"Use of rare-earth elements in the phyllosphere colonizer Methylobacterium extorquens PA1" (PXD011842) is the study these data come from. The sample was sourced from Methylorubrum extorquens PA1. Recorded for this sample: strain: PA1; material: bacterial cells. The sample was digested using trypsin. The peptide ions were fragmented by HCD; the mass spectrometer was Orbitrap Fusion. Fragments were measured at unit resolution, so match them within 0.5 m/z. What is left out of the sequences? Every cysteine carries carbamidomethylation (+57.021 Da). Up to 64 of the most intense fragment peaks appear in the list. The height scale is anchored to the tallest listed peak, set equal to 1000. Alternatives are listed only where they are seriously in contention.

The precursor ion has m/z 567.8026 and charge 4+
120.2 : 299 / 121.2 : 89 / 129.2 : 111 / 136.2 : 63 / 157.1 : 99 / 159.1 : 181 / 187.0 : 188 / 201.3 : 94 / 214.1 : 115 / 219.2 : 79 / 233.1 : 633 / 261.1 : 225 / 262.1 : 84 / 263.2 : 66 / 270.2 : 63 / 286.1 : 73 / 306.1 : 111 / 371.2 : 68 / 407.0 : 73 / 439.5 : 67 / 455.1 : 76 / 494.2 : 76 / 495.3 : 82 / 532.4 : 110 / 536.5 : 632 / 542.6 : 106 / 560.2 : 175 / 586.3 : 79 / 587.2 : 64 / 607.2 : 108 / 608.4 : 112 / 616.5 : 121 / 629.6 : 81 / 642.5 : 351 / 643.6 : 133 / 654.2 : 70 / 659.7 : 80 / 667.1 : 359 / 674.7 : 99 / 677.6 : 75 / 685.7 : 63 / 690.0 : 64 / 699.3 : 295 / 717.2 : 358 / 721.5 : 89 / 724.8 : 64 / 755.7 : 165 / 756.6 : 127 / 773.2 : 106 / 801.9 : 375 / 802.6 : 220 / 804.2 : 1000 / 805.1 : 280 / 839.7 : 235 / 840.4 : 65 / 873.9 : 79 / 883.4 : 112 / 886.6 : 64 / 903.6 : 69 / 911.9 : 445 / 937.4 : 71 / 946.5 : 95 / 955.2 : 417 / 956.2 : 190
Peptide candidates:
  LFVSGSAPLLAETHREWAQR - very high, 99%
Formula: C102H158N30O29
Theoretical neutral mass: 2267.1811 Da
Precursor mass error: +0.1 ppm
Matched intensity: 52%
Observed mass: 2267.181 Da
Stretches of unproven order: L1-F2, A11-E12, T13-R20
Assignments:
m/z 120.2: Imm-F
m/z 157.1: y1-H2O+
m/z 159.1: Imm-W
m/z 233.1: a2+
m/z 261.1: b2+
m/z 286.1: y2-NH3+
m/z 536.5: y13+++
m/z 542.6: y8++
m/z 560.2: y4+ or y14+++
m/z 642.5: y10++
m/z 690.0: y11-H2O++
m/z 699.3: y11++
m/z 755.7: y12++
m/z 804.2: y13++
m/z 839.7: y14++
m/z 873.9: y15-H2O++
m/z 883.4: y15++
m/z 911.9: y16++
m/z 955.2: y17++